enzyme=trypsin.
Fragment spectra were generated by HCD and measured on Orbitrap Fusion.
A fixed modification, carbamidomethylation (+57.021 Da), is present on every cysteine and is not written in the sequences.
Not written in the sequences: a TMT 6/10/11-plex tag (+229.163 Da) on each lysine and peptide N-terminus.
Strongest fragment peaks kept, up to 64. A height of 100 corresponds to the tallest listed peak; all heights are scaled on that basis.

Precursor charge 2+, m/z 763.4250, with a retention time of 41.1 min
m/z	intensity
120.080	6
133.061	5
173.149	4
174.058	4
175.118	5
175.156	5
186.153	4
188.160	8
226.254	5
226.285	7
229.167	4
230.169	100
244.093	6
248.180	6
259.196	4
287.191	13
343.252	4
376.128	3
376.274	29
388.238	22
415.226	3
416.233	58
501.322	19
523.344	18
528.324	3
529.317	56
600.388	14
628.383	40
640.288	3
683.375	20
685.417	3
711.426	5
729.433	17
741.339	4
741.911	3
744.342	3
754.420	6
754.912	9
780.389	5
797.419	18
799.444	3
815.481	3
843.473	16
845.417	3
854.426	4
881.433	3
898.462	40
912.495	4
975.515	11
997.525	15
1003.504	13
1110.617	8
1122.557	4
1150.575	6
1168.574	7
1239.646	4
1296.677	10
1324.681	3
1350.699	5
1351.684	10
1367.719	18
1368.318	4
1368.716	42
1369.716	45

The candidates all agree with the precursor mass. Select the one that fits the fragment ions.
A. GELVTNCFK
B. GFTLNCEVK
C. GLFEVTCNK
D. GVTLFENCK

Candidate A, GELVTNCFK. Series b and y, matched ions: 16 for A, 4 for B, 4 for C and 5 for D.

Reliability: 99%
Ions assigned:
230.169  whole tag
416.233  b2
529.317  b3
898.462  y5
628.383  b4
376.274  y1
388.238  a2
683.375  y3
501.322  a3
523.344  y2
797.419  y4
729.433  b5
843.473  b6
997.525  y6
600.388  a4
287.191  b1
1003.504  b7
975.515  a7
754.912  parent-NH3++
1110.617  y7
754.420  parent-H2O++
120.080  Imm-F
1150.575  b8
780.389  y4-NH3
711.426  b5-H2O
1239.646  y8
259.196  a1
815.481  a6
881.433  y5-NH3
376.128  internal-TNC